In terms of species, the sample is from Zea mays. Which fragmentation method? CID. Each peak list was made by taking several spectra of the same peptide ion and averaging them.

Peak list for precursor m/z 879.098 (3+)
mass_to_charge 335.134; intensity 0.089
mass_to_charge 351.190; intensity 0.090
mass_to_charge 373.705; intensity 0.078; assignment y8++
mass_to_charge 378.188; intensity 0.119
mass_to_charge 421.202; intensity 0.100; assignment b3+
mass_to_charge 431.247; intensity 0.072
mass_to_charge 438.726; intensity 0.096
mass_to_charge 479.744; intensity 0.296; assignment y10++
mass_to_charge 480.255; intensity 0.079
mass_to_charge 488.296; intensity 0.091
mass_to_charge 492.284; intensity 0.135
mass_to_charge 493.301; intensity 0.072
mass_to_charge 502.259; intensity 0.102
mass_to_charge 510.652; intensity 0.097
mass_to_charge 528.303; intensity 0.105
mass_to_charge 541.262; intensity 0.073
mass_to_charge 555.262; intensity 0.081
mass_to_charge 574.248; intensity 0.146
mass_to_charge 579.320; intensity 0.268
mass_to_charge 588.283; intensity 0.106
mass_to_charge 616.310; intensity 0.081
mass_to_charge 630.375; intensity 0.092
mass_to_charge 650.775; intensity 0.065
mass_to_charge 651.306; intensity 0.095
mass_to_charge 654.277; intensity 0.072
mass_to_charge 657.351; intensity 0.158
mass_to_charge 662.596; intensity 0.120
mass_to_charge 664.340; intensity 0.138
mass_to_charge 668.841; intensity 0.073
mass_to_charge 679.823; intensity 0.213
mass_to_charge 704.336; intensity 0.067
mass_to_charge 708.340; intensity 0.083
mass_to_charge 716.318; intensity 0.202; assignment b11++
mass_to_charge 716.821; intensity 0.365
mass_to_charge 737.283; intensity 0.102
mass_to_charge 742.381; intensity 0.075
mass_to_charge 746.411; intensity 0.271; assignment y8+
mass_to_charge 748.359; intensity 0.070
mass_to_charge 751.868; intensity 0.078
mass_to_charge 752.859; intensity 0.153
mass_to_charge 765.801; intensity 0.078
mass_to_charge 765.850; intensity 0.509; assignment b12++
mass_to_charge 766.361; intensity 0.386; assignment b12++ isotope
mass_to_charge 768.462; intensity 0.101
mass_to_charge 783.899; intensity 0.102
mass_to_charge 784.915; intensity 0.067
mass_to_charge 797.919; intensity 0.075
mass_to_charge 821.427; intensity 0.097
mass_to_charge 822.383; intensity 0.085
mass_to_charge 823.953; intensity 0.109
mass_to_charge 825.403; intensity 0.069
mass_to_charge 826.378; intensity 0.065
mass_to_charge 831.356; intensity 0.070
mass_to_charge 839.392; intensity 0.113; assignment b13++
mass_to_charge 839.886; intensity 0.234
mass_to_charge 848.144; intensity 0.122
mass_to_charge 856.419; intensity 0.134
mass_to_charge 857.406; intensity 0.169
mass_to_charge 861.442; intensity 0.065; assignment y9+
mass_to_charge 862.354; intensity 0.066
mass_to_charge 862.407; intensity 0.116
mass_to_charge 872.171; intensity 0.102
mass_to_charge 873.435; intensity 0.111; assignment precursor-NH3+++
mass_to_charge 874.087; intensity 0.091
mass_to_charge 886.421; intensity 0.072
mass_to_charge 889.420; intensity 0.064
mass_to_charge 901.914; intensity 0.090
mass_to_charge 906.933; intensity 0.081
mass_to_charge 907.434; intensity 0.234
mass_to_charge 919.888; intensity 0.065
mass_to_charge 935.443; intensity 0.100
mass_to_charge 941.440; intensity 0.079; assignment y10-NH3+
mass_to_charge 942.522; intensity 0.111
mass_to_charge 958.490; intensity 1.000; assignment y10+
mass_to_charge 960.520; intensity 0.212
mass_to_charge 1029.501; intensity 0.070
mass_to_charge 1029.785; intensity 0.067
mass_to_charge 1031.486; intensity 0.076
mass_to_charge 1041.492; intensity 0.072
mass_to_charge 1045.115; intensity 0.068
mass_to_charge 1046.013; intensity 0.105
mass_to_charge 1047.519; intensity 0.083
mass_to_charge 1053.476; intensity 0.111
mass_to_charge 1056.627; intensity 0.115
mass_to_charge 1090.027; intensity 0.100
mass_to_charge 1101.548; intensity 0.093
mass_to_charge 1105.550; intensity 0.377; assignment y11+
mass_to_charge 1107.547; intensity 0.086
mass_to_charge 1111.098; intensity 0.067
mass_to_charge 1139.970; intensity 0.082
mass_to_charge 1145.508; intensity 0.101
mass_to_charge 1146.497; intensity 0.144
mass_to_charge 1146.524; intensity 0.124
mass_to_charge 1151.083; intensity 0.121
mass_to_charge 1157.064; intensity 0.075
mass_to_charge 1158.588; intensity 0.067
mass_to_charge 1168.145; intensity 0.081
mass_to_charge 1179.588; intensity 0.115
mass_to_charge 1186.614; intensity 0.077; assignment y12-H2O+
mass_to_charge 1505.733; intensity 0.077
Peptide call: WHPSIFQQFEMVFPDGLFPAGGK (confidence 90%)
Chemical formula: C127H175N29O31S
Order taken from the database: W1-P3, S4-M11, G16-K23